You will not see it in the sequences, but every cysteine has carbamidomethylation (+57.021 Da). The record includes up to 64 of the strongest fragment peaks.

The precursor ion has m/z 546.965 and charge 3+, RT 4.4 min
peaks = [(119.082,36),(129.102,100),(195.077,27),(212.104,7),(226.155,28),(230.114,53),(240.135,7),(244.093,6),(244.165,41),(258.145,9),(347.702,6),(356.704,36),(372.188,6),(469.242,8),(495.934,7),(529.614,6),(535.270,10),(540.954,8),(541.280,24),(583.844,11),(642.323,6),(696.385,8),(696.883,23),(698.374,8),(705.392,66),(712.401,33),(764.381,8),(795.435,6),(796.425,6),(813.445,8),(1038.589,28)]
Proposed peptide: TQNEKPKTPNEKPK (0.90)
Formula: C70H119N21O24; Explained intensity: 81%; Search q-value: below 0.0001; From protein: Partner of Y14 and mago (100115216, A0A7M7IT22); Location: 137-150
Annotation: y1-H2O 129.102 | y12^2 705.392 | b2 230.114 | y2 244.165 | y6^2 356.704 | y6 712.401 | y2-H2O 226.155 | y9 1038.589 | y12-NH3^2 696.883 | y10^2 583.844 | int EK 258.145 | y12-H2O^2 696.385 | y7 813.445 | b12^2 698.374 | int NEKP 469.242 | prec-H2O^3 540.954 | int EK-H2O 240.135 | b2-H2O 212.104 | y6-H2O^2 347.702 | y7-NH3 796.425 | y7-H2O 795.435 | int NEK 372.188 | int NE 244.093

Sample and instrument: Species sampled: Nasonia vitripennis. The digestion used trypsin. What were the spectra measured on? Q Exactive HF.